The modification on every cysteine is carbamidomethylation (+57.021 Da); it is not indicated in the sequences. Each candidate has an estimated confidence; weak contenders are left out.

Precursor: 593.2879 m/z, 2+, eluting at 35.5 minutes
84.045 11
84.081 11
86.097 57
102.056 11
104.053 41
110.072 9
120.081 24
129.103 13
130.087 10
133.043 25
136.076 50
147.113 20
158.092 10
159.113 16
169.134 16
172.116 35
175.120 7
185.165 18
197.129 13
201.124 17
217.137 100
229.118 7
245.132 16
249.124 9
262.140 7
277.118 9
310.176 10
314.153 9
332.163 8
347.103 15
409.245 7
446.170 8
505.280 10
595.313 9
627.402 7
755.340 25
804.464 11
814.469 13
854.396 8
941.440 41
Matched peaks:
y1 +K 147.11
y2 +Y 310.18
y3 +V 409.25
y5 +GE 595.31
y6 +C 755.34
y8 +SV 941.44
b2 +ML 245.13
b3 +S 332.16
y1-18 129.10
y1-17 130.09
b3-18 314.15
a2 217.14
int(LS) 201.12
int(EV) 229.12
int(CGE) 347.10
int(VCGE) 446.17
imm. E-18 84.05
imm. K-17 84.08
imm. L/I 86.10
imm. E 102.06
imm. M 104.05
imm. C(cam) 133.04
imm. Y 136.08
Proposed sequence: MLSVCGEVYK
Estimated probability: 99%
Modifications: only the fixed ones | Chemical formula: C51H84N12O16S2 | Monoisotopic mass: 1184.5570 Da | Precursor mass error: +3.6 ppm | Backbone bonds with an ion: 7 of 9 | Measured neutral mass: 1184.561 Da | Residues the ladder does not order: M1-L2, G6-E7

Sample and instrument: The digestion used trypsin. Fragmentation used: HCD.